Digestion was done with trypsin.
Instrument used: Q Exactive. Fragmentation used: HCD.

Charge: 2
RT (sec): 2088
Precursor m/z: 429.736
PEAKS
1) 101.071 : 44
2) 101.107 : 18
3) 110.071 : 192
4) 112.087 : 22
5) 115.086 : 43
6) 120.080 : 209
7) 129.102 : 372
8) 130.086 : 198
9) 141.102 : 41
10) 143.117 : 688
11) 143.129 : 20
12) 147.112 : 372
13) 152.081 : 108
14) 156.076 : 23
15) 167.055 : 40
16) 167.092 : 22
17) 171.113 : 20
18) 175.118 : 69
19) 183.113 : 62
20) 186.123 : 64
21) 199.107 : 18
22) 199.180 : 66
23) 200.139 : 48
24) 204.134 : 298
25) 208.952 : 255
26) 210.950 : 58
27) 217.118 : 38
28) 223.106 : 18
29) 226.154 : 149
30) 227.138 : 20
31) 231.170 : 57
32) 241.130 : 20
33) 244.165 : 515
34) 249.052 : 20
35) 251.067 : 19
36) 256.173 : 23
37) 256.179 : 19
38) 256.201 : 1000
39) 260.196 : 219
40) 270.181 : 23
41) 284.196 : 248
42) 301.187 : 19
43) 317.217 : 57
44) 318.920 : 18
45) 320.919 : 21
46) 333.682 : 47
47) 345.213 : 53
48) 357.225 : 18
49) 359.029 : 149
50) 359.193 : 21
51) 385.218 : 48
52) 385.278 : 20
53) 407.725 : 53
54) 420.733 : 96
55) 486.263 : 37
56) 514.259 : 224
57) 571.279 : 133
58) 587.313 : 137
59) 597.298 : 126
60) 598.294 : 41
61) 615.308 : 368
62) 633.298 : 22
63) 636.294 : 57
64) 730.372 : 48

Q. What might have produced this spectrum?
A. REVETPK (0.95)

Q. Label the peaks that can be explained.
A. K immonium at 101.107 | R-NH3 immonium at 112.087 | y1-H2O at 129.102 | y1-NH3 at 130.086 | y1 at 147.112 | y2-H2O at 226.154 | y2-NH3 at 227.138 | y2 at 244.165 | y3 at 345.213 | a3 at 357.225 | b3 at 385.218 | p-H2O++ at 420.733 | a4 at 486.263 | b4 at 514.259 | a5 at 587.313 | b5-H2O at 597.298 | b5 at 615.308